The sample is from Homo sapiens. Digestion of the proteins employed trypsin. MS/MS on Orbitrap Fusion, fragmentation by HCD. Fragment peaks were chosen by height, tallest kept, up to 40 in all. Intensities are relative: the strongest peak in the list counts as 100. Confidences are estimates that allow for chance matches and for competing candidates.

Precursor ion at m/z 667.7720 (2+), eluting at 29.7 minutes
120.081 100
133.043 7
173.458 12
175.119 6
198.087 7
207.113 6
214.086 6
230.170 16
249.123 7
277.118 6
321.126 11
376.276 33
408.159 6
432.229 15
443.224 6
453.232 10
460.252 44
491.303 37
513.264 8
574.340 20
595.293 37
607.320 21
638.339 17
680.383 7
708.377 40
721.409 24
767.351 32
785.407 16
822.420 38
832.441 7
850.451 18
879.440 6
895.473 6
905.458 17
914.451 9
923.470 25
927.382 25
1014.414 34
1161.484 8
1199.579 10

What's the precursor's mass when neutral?
First m/z − 1.00728, then × 2: 1333.529 Da.

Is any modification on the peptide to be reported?
Yes, the following: acetylation on the N-terminus, carbamidomethylation on C4 and carbamidomethylation on C5.

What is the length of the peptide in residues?
10 residues.

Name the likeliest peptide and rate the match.
1. (ac)-MFSC(cam)C(cam)FPTSR | 99%

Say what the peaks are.
175.119 -> y1 +R | 460.252 -> y4 +PTS | 607.320 -> y5 +F | 767.351 -> y6 +C(cam) | 927.382 -> y7 +C(cam) | 1014.414 -> y8 +S | 1161.484 -> y9 +F | 321.126 -> b2 +(ac)-MF | 408.159 -> b3 +S | 443.224 -> y4-NH3 | 120.081 -> F immonium | 133.043 -> C(cam) immonium

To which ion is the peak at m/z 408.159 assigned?
The ion b3 accounts for m/z 408.159: the first 3 residues (MFS), charge 1+.